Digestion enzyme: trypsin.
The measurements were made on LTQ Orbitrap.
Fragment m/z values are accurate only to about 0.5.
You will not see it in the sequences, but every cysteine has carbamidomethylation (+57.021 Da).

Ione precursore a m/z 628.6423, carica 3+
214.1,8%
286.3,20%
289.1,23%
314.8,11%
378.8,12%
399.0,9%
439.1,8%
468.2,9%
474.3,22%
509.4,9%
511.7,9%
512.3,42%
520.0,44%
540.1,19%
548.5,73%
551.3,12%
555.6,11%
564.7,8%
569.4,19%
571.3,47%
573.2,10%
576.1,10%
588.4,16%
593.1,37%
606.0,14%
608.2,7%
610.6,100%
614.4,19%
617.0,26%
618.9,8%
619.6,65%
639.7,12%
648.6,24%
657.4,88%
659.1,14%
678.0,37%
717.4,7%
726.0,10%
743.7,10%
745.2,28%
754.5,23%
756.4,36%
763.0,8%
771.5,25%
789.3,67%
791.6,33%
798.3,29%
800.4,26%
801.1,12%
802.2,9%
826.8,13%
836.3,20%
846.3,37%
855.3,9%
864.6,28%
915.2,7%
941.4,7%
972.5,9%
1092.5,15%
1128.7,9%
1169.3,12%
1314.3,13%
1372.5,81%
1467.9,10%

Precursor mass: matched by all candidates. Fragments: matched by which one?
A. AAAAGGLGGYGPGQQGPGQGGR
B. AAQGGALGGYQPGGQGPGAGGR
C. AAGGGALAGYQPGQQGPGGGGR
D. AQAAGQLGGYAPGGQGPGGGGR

Select A (AAAAGGLGGYGPGQQGPGQGGR). Totals of matched b and y ions: 23 for A, 10 for B, 4 for C and 5 for D.

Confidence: 99%
Matched peaks:
289.1 y3
474.3 y5
571.3 y6
286.3 y6^2+
314.8 y7^2+
756.4 y8
378.8 y8^2+
941.4 y10
520.0 y11^2+
548.5 y12^2+
1372.5 y15
743.7 y16^2+
800.4 y18^2+
836.3 y19^2+
214.1 b3
512.3 b7
569.4 b8
789.3 b10
846.3 b11
1128.7 b14
564.7 b14^2+
657.4 b16^2+
798.3 b19^2+
855.3 b21^2+
551.3 b8-H2O
608.2 b9-H2O
399.0 b6 or y4-H2O